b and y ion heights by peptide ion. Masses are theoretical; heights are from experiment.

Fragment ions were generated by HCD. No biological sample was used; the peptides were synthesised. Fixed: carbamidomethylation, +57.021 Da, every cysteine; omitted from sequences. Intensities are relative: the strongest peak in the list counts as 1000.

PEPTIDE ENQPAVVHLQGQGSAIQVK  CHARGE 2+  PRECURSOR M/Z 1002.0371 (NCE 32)
> 147.113 ... 255 y1
> 244.093 ... 340 b2
> 246.181 ... 344 y2
> 372.151 ... 503 b3
> 374.240 ... 459 y3
> 487.324 ... 283 y4
> 558.361 ... 187 y5
> 639.310 ... 312 b6
> 702.414 ... 270 y7
> 738.378 ... 179 b7
> 816.465 ... 657 y16++
> 875.437 ... 342 b8
> 887.495 ... 340 y9
> 988.521 ... 212 b9
> 1015.553 ... 440 y10
> 1116.580 ... 183 b10
> 1128.637 ... 476 y11
> 1265.696 ... 1000 y12
> 1364.765 ... 626 y13
> 1629.834 ... 129 b16
> 1631.923 ... 390 y16

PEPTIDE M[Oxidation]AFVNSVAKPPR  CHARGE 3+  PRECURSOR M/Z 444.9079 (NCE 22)
> 175.119 ... 10 y1
> 185.116 ... 8 y3++
> 219.080 ... 197 b2
> 249.163 ... 12 y4++
> 272.172 ... 6 y2
> 284.682 ... 24 y5++
> 334.216 ... 12 y6++
> 366.148 ... 89 b3
> 369.224 ... 150 y3
> 377.732 ... 47 y7++
> 434.754 ... 406 y8++
> 465.217 ... 8 b4
> 484.288 ... 565 y9++
> 497.319 ... 38 y4
> 557.822 ... 1000 y10++
> 568.357 ... 120 y5
> 579.260 ... 3 b5
> 593.341 ... 319 y11++
> 666.292 ... 18 b6
> 667.425 ... 11 y6
> 754.457 ... 11 y7
> 836.397 ... 4 b8
> 868.500 ... 15 y8

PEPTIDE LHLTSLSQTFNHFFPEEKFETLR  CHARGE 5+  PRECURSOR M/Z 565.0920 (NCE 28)
> 175.119 ... 81 y1
> 251.150 ... 179 b2
> 364.234 ... 46 b3
> 376.719 ... 79 b7++
> 389.251 ... 53 y3
> 397.232 ... 65 y6++
> 461.753 ... 70 y7++
> 518.293 ... 67 y4
> 527.268 ... 94 y12+++
> 552.314 ... 237 b5
> 564.806 ... 1000 b10++
> 574.801 ... 395 y9++
> 614.305 ... 134 y14+++
> 647.988 ... 557 y15+++
> 665.398 ... 286 b6
> 690.357 ... 87 b12++
> 690.674 ... 100 y16+++
> 719.685 ... 342 y17+++
> 719.697 ... 342 b18+++
> 721.869 ... 102 y11++
> 790.399 ... 111 y12++

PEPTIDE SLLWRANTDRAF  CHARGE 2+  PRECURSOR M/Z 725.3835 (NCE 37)
> 166.086 ... 843 y1
> 201.123 ... 1000 b2
> 237.123 ... 144 y2
> 314.207 ... 286 b3
> 393.224 ... 813 y3
> 475.744 ... 64 y8++
> 500.287 ... 67 b4
> 508.251 ... 98 y4
> 529.275 ... 78 b9++
> 568.783 ... 79 y9++
> 607.325 ... 499 b10++
> 609.299 ... 160 y5
> 642.844 ... 121 b11++
> 656.388 ... 184 b5
> 723.342 ... 260 y6
> 794.379 ... 835 y7
> 841.468 ... 214 b7
> 942.516 ... 70 b8
> 1057.542 ... 846 b9